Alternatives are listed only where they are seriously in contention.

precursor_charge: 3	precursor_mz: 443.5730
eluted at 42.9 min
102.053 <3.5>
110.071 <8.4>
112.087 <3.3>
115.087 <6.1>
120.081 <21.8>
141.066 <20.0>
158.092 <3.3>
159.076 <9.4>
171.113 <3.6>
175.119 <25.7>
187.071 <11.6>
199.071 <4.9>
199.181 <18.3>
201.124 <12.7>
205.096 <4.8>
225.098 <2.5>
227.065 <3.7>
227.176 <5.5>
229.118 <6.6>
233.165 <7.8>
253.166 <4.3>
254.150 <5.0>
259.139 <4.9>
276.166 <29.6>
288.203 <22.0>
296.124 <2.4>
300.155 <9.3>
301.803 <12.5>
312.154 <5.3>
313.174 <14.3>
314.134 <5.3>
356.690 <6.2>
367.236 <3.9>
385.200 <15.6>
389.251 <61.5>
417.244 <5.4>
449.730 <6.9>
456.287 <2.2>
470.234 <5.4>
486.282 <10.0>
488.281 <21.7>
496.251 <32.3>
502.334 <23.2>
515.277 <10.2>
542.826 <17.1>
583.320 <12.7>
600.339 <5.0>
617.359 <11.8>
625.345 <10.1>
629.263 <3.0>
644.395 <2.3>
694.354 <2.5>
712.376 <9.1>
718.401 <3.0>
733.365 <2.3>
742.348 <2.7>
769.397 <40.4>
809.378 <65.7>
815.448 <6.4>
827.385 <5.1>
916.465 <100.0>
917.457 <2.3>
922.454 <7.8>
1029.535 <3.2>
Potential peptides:
1. ADLIFGSHAELR [highly likely]
Theoretical neutral mass: 1327.6884 Da
Explained intensity: 50%
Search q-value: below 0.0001
Protein match: Catalase-peroxidase (katG, A0A8S8ZXI8)
Protein's organism: Sordaria macrospora
Neutral mass: 1327.697 Da
Residues whose order the peaks leave open: A1-D2
Assignments:
102.053 <3.5> = unknown
110.071 <8.4> = imm(H)
112.087 <3.3> = imm(R-NH3)
115.087 <6.1> = unknown
120.081 <21.8> = imm(F)
141.066 <20.0> = unknown
158.092 <3.3> = y1-NH3
159.076 <9.4> = a2
171.113 <3.6> = unknown
175.119 <25.7> = y1
187.071 <11.6> = b2
199.071 <4.9> = unknown
199.181 <18.3> = LI-CO internal
201.124 <12.7> = DL-CO internal
205.096 <4.8> = FG internal
225.098 <2.5> = SH internal
227.065 <3.7> = unknown
227.176 <5.5> = LI internal
229.118 <6.6> = DL internal
233.165 <7.8> = unknown
253.166 <4.3> = unknown
254.150 <5.0> = unknown
259.139 <4.9> = unknown
276.166 <29.6> = unknown
288.203 <22.0> = y2
296.124 <2.4> = unknown
300.155 <9.3> = b3
301.803 <12.5> = unknown
312.154 <5.3> = unknown
313.174 <14.3> = y5^2
314.134 <5.3> = unknown
356.690 <6.2> = y6^2
367.236 <3.9> = unknown
385.200 <15.6> = y7^2
389.251 <61.5> = unknown
417.244 <5.4> = y3
449.730 <6.9> = y8-H2O^2
456.287 <2.2> = unknown
470.234 <5.4> = unknown
486.282 <10.0> = unknown
488.281 <21.7> = y4
496.251 <32.3> = unknown
502.334 <23.2> = unknown
515.277 <10.2> = y9^2
542.826 <17.1> = unknown
583.320 <12.7> = unknown
600.339 <5.0> = unknown
617.359 <11.8> = unknown
625.345 <10.1> = y5
629.263 <3.0> = unknown
644.395 <2.3> = unknown
694.354 <2.5> = unknown
712.376 <9.1> = y6
718.401 <3.0> = unknown
733.365 <2.3> = unknown
742.348 <2.7> = unknown
769.397 <40.4> = y7
809.378 <65.7> = unknown
815.448 <6.4> = unknown
827.385 <5.1> = unknown
916.465 <100.0> = y8
917.457 <2.3> = unknown
922.454 <7.8> = unknown
1029.535 <3.2> = y9
Another precursor seems to contribute: EDIRPTDILTR, charge 3, m/z 443.58; its peaks: y2 276.166, y3 389.251, y4 502.334, y5 617.359, b7 827.385

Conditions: In terms of species, the sample is from Sordaria macrospora. Sample details: strain: R19027 (wild type); genotype: wild type; genome: PRJNA391581; material: mycelium; time: 7 days; medium: BMM liquid medium; method: trypsin digestion, pH 8. The protein sample was treated with trypsin for digestion.